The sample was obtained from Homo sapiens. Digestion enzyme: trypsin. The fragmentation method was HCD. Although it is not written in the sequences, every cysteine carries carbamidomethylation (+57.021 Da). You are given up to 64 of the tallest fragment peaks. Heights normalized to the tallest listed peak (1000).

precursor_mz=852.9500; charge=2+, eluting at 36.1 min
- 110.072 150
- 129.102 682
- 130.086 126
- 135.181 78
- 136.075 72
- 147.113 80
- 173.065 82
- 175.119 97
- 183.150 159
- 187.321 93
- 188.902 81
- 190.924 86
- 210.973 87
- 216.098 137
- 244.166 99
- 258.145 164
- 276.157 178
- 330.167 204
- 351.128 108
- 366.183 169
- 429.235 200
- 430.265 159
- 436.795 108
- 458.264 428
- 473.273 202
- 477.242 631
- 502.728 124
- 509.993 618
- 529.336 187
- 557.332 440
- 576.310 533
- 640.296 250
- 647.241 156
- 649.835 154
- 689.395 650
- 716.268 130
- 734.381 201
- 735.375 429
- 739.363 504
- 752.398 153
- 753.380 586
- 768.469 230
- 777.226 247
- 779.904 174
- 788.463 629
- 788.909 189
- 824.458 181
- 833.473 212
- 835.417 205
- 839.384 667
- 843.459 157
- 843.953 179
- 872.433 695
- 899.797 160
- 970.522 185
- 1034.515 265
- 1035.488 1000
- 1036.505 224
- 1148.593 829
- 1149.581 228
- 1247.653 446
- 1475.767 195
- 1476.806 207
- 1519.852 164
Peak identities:
- 147.113: y1 +K
- 276.157: y2 +Q[Deamidated]
- 735.375: y7
- 872.433: y8 +H
- 1035.488: y9 +Y
- 1148.593: y10 +I
- 1247.653: y11 +V
- 1475.767: y13 +EV
- 788.909: y14(2+) +T
- 458.264: b4
- 557.332: b5 +V
- 833.473: b7 +IY
- 779.904: b14(2+)
- 129.102: y1-H2O
- 130.086: y1-NH3
- 258.145: y2-H2O
- 649.835: b12-H2O(2+)
- 430.265: a4
- 529.336: a5
- 843.953: p-H2O(2+)
- 330.167: TEV internal
- 429.235: TEVV internal
- 110.072: immonium H
- 136.075: immonium Y
Suggested sequence: KTEVVIYHGMSALQ[Deamidated]K (probable)
Modified residues: deamidation on Q14
Theoretical neutral mass: 1703.8916 Da
Precursor error: -3.6 ppm
Matched intensity: 43%
Protein's organism: Homo sapiens
Precursor neutral mass: 1703.885 Da